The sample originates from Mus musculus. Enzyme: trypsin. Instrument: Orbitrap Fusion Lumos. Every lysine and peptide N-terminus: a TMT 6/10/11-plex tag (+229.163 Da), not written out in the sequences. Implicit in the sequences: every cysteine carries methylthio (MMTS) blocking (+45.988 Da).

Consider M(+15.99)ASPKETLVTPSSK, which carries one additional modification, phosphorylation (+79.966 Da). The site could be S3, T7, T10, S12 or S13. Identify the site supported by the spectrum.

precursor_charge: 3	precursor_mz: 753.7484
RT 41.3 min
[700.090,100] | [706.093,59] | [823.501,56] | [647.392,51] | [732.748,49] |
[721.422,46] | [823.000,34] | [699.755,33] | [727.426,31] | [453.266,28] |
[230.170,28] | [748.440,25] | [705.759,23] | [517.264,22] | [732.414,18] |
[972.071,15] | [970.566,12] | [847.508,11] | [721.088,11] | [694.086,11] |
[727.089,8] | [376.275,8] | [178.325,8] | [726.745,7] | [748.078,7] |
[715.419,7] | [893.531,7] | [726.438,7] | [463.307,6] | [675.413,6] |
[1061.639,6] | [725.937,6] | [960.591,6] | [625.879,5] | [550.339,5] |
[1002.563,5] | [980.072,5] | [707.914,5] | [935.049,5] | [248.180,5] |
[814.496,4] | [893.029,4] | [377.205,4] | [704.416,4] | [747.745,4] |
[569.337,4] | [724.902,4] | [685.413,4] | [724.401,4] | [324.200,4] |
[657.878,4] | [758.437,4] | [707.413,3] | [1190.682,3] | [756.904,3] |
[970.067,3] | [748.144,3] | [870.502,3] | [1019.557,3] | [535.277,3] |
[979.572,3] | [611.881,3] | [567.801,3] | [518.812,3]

The modification is on S3: M(+15.99)AS(+79.97)PKETLVTPSSK. The observation of y11++ at 823.000, y8 at 1061.639 and y9 at 1190.682 is consistent with S3 and inconsistent with T7. Take y5 at 748.440, y11++ at 823.000 and y6 at 847.508: this evidence fits S3 and not T10. Agreement with y4 at 647.392, y5 at 748.440 and y11++ at 823.000 is found for S3 but not for S12.

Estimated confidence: very high
Assignments:
mz,ion
230.170,intact tag
324.200,y4++
376.275,y1
377.205,b1
463.307,y2
517.264,b3-H3PO4
535.277,b5++
550.339,y3
647.392,y4
657.878,b8-H3PO4++
707.413,b9-H3PO4++
707.914,b9-H3PO4++ 13C
721.088,precursor-H3PO4+++
732.414,precursor-CH4SO+++
747.745,precursor-H2O+++
748.078,precursor-NH3+++
748.440,y5
823.000,y11++
823.501,y11++ 13C
847.508,y6
893.029,y13-H3PO4++
893.531,y13-H3PO4++ 13C
960.591,y7
1061.639,y8
1190.682,y9